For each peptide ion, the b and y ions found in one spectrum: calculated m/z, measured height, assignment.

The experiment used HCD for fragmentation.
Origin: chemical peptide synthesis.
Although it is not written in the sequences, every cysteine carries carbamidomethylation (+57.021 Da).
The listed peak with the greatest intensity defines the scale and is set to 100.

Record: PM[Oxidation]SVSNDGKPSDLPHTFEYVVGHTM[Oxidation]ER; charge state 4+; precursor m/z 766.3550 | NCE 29
1065.999 100 y18(2+)
746.325 83 y6
245.095 69 b2
711.002 59 y18(3+)
845.393 49 y7
859.901 48 y14(2+)
940.108 41 y25(3+)
706.986 39 b19(3+)
747.298 36 b7
978.444 36 b18(2+)
652.632 33 b18(3+)
431.196 29 b4
916.443 29 y15(2+)
175.119 28 y1
689.304 22 y5
552.245 20 y4
692.322 19 y11(2+)
932.414 17 b9
944.462 17 y8
878.075 17 y23(3+)
373.666 17 y6(2+)
811.375 17 y13(2+)
742.846 17 y12(2+)
773.032 17 b21(3+)
772.707 16 y20(3+)
560.595 16 b16(3+)
332.127 15 b3
1107.525 14 y9
345.155 13 y5(2+)
573.603 13 y14(3+)
632.271 12 b6
1236.568 12 y10
423.200 11 y7(2+)
518.228 10 b5
616.267 9 b12(2+)
611.298 9 y15(3+)
672.809 8 b13(2+)
541.252 8 y13(3+)

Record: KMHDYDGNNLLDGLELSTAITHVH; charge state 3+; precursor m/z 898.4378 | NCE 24
858.388 100 b15(2+)
865.453 67 y8
914.930 58 b16(2+)
793.867 56 b14(2+)
594.759 42 b10(2+)
737.325 40 b13(2+)
978.537 36 y9
1107.579 34 y10
651.301 32 b11(2+)
708.814 32 b12(2+)
778.421 30 y7
677.373 23 y6
493.252 23 y4
606.336 22 y5
156.077 22 y1
958.446 21 b17(2+)
538.217 19 b9(2+)
1044.489 11 b19(2+)
639.346 10 y12(2+)
392.204 10 y3
1269.618 9 b23(2+)
1101.031 9 b20(2+)
952.497 9 y18(2+)
489.772 8 y9(2+)
1277.685 7 y12
554.293 7 y10(2+)
753.402 7 y14(2+)
1392.712 7 y13
1188.510 7 b10
255.145 6 y2
790.319 6 b6
1008.970 6 b18(2+)
512.229 6 b4
696.859 6 y13(2+)
1151.555 5 b21(2+)
1301.594 5 b11
610.835 5 y11(2+)
433.230 4 y8(2+)
1091.542 4 y20(2+)
1220.084 4 b22(2+)
1075.426 4 b9
397.202 4 b3
1010.011 3 y19(2+)
675.292 3 b5
866.965 3 y16(2+)
260.143 2 b2
1416.621 2 b12
1149.056 2 y21(2+)
809.944 2 y15(2+)
1217.585 2 y22(2+)

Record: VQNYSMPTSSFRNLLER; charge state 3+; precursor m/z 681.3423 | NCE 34
907.946 100 y15(2+)
769.393 49 y13(2+)
660.357 38 y11(2+)
850.925 32 y14(2+)
175.119 32 y1
228.134 24 b2
725.877 17 y12(2+)
971.976 6 y16(2+)
342.177 5 b3
561.307 4 y9(2+)
644.373 4 y5

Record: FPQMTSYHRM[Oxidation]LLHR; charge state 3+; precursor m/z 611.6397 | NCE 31
794.895 100 y12(2+)
730.866 91 y11(2+)
665.346 55 y10(2+)
175.119 37 y1
843.422 25 y13(2+)
245.128 17 b2
614.822 13 y9(2+)
373.187 6 b3
489.774 4 y7(2+)

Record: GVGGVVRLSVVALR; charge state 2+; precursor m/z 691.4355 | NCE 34
175.119 100 y1
1094.668 41 b12
757.493 36 y7
1207.752 31 b13
644.409 26 y6
271.140 23 b4
1023.631 22 b11
924.562 21 b10
370.208 15 b5
214.119 12 b3
359.240 11 y3
157.097 10 b2
458.309 9 y4
625.378 9 b7
1225.774 9 y12
557.377 8 y5
825.494 7 b9
288.203 6 y2
462.785 6 b10(2+)
613.391 5 y12(2+)
413.251 5 b9(2+)
506.835 5 y9(2+)
469.277 4 b6
738.462 4 b8
584.880 4 y11(2+)
457.301 4 y8(2+)
313.193 4 b7(2+)
547.838 4 b12(2+)
512.319 4 b11(2+)
662.925 2 y13(2+)

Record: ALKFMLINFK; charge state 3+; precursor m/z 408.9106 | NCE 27
521.308 100 y4
408.224 89 y3
591.332 43 b5
634.392 38 y5
294.181 34 y2
912.501 26 y7
520.802 25 y8(2+)
704.416 23 b6
460.292 22 b4
147.113 18 y1
261.158 15 y4(2+)
765.433 14 y6
185.128 10 b2
313.223 6 b3
577.344 6 y9(2+)
1040.596 2 y8

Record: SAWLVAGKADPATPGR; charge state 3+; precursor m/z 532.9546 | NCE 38
598.331 100 y6
345.156 22 b3
784.395 19 y8
329.193 19 y3
520.778 13 y11(2+)
713.358 12 y7
570.312 11 y12(2+)
430.241 10 y4
501.278 9 y5
485.259 9 y10(2+)
159.076 8 b2
175.119 8 y1
299.669 6 y6(2+)
626.854 6 y13(2+)
458.240 6 b4
969.511 6 y10
456.749 5 y9(2+)
1040.548 5 y11
912.490 2 y9
165.100 1 y3(2+)
557.308 1 b5
1139.617 1 y12
999.526 1 b10
232.140 1 y2